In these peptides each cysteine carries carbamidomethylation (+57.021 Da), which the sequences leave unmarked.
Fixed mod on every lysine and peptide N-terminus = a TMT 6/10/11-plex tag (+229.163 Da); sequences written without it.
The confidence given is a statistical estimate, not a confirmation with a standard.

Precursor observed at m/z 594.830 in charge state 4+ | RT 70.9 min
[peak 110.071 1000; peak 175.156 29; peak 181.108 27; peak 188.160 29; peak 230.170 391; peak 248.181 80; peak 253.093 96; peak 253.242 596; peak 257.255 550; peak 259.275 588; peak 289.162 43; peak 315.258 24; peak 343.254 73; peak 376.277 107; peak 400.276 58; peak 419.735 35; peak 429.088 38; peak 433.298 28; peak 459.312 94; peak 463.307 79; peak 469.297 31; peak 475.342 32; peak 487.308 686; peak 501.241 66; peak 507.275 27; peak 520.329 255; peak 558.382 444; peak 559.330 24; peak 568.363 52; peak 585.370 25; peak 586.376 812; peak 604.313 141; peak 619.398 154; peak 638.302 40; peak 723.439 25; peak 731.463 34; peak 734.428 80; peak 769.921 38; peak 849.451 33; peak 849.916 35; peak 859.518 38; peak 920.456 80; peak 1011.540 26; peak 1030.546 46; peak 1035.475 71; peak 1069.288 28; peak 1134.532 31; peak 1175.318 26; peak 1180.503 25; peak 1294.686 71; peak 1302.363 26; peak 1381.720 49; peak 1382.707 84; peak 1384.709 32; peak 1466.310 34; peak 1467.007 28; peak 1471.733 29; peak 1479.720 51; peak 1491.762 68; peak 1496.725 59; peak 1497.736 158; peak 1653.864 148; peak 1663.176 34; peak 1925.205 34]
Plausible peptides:
* LGSVHDSSGTKDDVGSK, confident
Modified residues: only the fixed ones
Chemical formula: C92[13C]12H173N24[15N]3O35
Calculated monoisotopic mass: 2375.2901 Da
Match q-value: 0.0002
Source protein: Nesprin-1 (MGAL_10B088968, A0A8B6F2T3)
Protein positions: 2625-2641
Measured neutral mass: 2375.291 Da
Labelled peaks:
[peak 110.071 1000 H immonium; peak 175.156 29 ?; peak 181.108 27 ?; peak 188.160 29 ?; peak 230.170 391 cleaved tag; peak 248.181 80 ?; peak 253.093 96 internal HD; peak 253.242 596 ?; peak 257.255 550 ?; peak 259.275 588 ?; peak 289.162 43 ?; peak 315.258 24 a1+; peak 343.254 73 b1+; peak 376.277 107 y1+; peak 400.276 58 b2+; peak 419.735 35 b6++; peak 429.088 38 ?; peak 433.298 28 ?; peak 459.312 94 a3+; peak 463.307 79 y2+; peak 469.297 31 b3-H2O+; peak 475.342 32 ?; peak 487.308 686 b3+; peak 501.241 66 ?; peak 507.275 27 ?; peak 520.329 255 y3+; peak 558.382 444 a4+; peak 559.330 24 ?; peak 568.363 52 b4-H2O+; peak 585.370 25 ?; peak 586.376 812 b4+; peak 604.313 141 ?; peak 619.398 154 y4+; peak 638.302 40 ?; peak 723.439 25 b5+; peak 731.463 34 ?; peak 734.428 80 y5+; peak 769.921 38 y11++; peak 849.451 33 y6+; peak 849.916 35 ?; peak 859.518 38 ?; peak 920.456 80 ?; peak 1011.540 26 ?; peak 1030.546 46 ?; peak 1035.475 71 ?; peak 1069.288 28 ?; peak 1134.532 31 ?; peak 1175.318 26 ?; peak 1180.503 25 ?; peak 1294.686 71 ?; peak 1302.363 26 ?; peak 1381.720 49 ?; peak 1382.707 84 ?; peak 1384.709 32 ?; peak 1466.310 34 ?; peak 1467.007 28 ?; peak 1471.733 29 ?; peak 1479.720 51 ?; peak 1491.762 68 ?; peak 1496.725 59 ?; peak 1497.736 158 ?; peak 1653.864 148 y12+; peak 1663.176 34 ?; peak 1925.205 34 ?]

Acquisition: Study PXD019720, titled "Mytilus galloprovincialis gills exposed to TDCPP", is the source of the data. The biological material was derived from Mytilus galloprovincialis. Sample conditions: run type: fraction series; material: gills; mixed conditions: control, solvent control (acetone) and TDCPP 10 µg/L at 7 and 28 days; extract: high pH reversed-phase peptide fraction; fraction: fraction 7. Protein digestion was performed with trypsin. Recorded on LTQ Orbitrap Elite.